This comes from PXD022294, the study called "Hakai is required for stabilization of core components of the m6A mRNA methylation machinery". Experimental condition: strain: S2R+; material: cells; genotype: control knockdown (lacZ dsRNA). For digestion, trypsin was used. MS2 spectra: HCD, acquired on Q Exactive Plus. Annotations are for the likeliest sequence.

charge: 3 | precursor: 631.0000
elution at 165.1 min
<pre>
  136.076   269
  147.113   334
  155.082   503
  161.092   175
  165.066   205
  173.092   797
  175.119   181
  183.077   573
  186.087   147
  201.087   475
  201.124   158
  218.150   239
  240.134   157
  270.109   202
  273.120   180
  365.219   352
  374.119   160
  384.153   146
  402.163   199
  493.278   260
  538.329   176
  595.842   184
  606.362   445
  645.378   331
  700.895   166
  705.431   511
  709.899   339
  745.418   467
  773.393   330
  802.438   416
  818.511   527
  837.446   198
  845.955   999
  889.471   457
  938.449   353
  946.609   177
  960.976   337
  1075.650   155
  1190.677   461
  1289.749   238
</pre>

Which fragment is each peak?
y1: 147.113
a2: 173.092
b2-H2O: 183.077
internal NA: 186.087
b2: 201.087
y2-NH3: 201.124
y2: 218.150
b3-H2O: 270.109
internal SNA: 273.120
y3: 365.219
b4-H2O: 384.153
b4: 402.163
y4: 493.278
y9++: 538.329
y10++: 595.842
y5: 606.362
y11++: 645.378
y12-H2O++: 700.895
y6: 705.431
y12++: 709.899
y13++: 745.418
y14++: 802.438
y7: 818.511
y15-NH3++: 837.446
y15++: 845.955
y16++: 889.471
y8: 946.609
y9: 1075.650
y10: 1190.677
y11: 1289.749

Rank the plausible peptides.
1. (+42.01)-ASSNAEVDEKLVLQFAK	0.85

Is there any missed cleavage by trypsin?
The peptide has 1, after K10.

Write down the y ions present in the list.
y1, y2, y3, y4, y5, y6, y7, y8, y9, y10, y11, y12, y13, y14, y15 and y16.

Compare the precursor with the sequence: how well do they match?
The calculated m/z is 630.9984, so the error is +2.5 ppm.

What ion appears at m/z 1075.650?
For m/z 1075.650, the assignment is y9: the last 9 residues (EKLVLQFAK), charge 1+.